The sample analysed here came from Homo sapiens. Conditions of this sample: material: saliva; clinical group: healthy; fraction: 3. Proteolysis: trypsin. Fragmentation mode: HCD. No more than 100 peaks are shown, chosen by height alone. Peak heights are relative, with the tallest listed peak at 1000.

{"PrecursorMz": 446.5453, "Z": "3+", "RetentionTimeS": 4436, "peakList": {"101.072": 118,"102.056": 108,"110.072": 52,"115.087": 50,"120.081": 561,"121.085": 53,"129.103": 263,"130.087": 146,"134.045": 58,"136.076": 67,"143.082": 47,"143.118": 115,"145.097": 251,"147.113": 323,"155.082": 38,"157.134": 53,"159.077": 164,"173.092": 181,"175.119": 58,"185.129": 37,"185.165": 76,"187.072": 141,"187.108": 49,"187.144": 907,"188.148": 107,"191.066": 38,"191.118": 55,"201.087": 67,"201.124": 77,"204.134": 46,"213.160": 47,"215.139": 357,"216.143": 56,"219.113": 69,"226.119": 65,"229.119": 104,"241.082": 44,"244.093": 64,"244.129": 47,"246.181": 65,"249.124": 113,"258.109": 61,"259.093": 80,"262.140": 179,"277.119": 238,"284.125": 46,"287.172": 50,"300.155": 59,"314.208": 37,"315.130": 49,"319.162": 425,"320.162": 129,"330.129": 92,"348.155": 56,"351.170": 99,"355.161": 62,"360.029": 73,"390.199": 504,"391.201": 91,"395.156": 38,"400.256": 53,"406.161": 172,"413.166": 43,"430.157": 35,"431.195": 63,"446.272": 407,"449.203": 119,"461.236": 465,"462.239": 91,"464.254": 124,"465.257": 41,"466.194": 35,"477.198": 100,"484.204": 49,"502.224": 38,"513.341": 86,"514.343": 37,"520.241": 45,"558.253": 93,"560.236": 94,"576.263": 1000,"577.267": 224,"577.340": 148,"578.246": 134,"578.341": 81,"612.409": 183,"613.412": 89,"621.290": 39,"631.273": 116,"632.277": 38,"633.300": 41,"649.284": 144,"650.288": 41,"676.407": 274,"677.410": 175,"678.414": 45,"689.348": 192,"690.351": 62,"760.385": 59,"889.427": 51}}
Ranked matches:
  TAFQ(+0.98)EALDAAGDK (0.99)
Mods: deamidation on Q4
Formula: C57H88N14O23
Calculated monoisotopic mass: 1336.6147 Da
Precursor error: -0.5 ppm
Matched intensity: 64%
Backbone bonds with an ion: 10 of 12
Species: Homo sapiens
Residues the ladder does not order: T1-A2, F3-Q4
Fragment annotation:
Imm-E 102.056
int(AA-CO) 115.087
Imm-F 120.081
Imm-F 13C 121.085
y1-H2O+ 129.103
y1-NH3+ 130.087
int(AA) 143.082
a2+ 145.097
y1+ 147.113
b2-H2O+ 155.082
int(AL-CO) 157.134
int(DA-CO) 159.077
b2+ 173.092
int(AL) 185.129
int(DA) 187.072
int(AF-CO) 191.118
int(EA) 201.087
int(LD-CO) 201.124
int(AF) 219.113
int(LD) 229.119
int(Q(+0.98)E-H2O) 241.082
int(AGD) 244.093
y2-H2O+ 244.129
int(FQ(+0.98)-CO) 249.124
int(DAA) 258.109
int(Q(+0.98)E) 259.093
y2+ 262.140
int(FQ(+0.98)) 277.119
int(ALD) 300.155
int(DAAG) 315.130
y3+ 319.162
y3+ 13C 320.162
int(Q(+0.98)EA) 330.129
int(AFQ(+0.98)) 348.155
y4+ 390.199
y4+ 13C 391.201
int(FQ(+0.98)E) 406.161
b4-H2O+ 431.195
b4+ 449.203
y5+ 461.236
y5+ 13C 462.239
int(AFQ(+0.98)E) 477.198
y6-H2O+ 558.253
b5-H2O+ 560.236
y6+ 576.263
y6+ 13C 577.267
b5+ 578.246
a6+ 621.290
b6-H2O+ 631.273
b6-H2O+ 13C 632.277
b6+ 649.284
b6+ 13C 650.288
y7+ 689.348
y7+ 13C 690.351
y8+ 760.385
y9+ 889.427